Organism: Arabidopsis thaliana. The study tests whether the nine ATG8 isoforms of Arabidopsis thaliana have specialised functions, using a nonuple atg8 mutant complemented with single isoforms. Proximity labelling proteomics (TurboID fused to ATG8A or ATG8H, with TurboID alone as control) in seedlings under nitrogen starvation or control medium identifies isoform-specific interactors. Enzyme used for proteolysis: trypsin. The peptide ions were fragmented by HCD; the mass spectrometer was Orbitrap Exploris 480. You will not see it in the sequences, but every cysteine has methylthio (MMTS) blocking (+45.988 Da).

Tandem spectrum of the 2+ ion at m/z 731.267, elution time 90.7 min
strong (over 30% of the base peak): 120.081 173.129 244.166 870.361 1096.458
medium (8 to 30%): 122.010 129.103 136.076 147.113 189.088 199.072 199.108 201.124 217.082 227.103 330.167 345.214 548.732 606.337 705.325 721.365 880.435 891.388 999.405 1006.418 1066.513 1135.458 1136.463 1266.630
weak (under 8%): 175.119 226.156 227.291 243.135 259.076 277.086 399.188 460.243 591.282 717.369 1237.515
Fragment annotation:
175.119 y1
606.337 y6
721.365 y7
870.361 y8
999.405 y9
1096.458 y10
548.732 y10(2+)
217.082 b2
199.072 b2-H2O
189.088 a2
120.081 immonium F
Candidates, best first: {"DTCPECDGAGFVR": "firm"}
Chemical formula: C57H88N16O21S4; Theoretical neutral mass: 1460.5193 Da; Cleavages seen: 7 of 12